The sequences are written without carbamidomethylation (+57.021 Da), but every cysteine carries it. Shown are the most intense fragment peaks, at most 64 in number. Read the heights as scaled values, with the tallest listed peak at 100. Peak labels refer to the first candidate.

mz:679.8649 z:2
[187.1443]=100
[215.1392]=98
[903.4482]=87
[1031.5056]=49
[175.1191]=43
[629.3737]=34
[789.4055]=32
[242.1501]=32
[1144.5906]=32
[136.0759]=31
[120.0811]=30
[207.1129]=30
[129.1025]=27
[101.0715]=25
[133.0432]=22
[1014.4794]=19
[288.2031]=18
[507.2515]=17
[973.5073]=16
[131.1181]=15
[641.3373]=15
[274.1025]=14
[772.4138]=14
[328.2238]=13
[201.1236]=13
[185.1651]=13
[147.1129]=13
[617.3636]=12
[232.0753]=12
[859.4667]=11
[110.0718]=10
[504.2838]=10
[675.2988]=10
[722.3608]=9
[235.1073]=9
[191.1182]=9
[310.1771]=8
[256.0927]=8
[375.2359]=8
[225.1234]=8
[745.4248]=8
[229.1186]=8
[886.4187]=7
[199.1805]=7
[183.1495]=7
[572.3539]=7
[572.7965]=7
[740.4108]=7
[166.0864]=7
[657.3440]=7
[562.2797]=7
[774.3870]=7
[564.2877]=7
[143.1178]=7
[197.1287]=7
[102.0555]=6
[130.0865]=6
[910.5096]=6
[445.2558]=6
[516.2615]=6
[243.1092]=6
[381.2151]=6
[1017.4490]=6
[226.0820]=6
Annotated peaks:
- y1 +R, 175.1191
- y2 +I, 288.2031
- y5 +GNI, 572.3539
- y6 +G, 629.3737
- y7 +C, 789.4055
- y8 +N, 903.4482
- y9 +Q, 1031.5056
- y9(2+), 516.2615
- y10 +L, 1144.5906
- y10(2+), 572.7965
- b2 +TL, 215.1392
- b3 +L, 328.2238
- y8-17, 886.4187
- y9-17, 1014.4794
- y10-17(2+), 564.2877
- b2-18, 197.1287
- a2, 187.1443
- internal LQ, 242.1501
- internal QN, 243.1092
- immonium Q, 101.0715
- immonium C(cam), 133.0432
Proposed sequence: TLLQNCGGNIIR [99%]
Modifications: only the fixed ones | Molecular formula: C56H99N19O18S | Monoisotopic mass: 1357.7136 Da | Precursor error: +1.2 ppm | Explained intensity: 57% | Cleavages seen: 8 of 11 | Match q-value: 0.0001 | Protein: T-complex protein 1 subunit gamma (GL50803_0017411, A8B8R9) | Location: 484-495 | Neutral mass: 1357.715 Da

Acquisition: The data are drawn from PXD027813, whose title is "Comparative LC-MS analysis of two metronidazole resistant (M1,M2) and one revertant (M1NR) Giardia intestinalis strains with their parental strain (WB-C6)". The origin of the sample is Giardia lamblia ATCC 50803. The sample: material: trophozoite cells; medium: TYI-S-33; strain: WB-C6; genotype: parental, metronidazole sensitive. Proteolytic enzyme: trypsin. The spectra come from Q Exactive Plus, and fragmentation was by HCD.